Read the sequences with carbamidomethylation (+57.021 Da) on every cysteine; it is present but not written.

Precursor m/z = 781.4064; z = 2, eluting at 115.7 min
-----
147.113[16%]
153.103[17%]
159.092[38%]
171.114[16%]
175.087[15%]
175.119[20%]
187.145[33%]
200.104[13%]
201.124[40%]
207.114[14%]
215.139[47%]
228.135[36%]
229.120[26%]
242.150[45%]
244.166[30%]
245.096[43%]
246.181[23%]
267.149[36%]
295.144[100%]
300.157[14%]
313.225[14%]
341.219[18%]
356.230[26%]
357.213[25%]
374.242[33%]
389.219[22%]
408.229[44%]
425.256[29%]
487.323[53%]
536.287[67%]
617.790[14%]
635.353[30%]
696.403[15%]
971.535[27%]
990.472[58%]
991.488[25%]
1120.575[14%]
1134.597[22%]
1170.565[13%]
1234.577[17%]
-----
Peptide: DLAQYFQGQGPLPK [98%]
Modifications: none
Formula: C72H108N18O21
Precursor error: +2.9 ppm
Neutral mass: 1560.798 Da
Explained peaks: 147.113: y1; 201.124: a2; 229.120: b2; 244.166: y2; 300.157: b3; 696.403: y7; 971.535: y9; 1134.597: y10

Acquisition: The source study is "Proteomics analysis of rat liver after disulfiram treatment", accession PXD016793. Source species: Rattus norvegicus. The sample: strain: Sprague-Dawley; material: liver; treatment: disulfiram; dose: 100 mg/kg body weight; medium: standard diet; time: 12 weeks. Digest: trypsin. Instrument and fragmentation method: Q Exactive, HCD.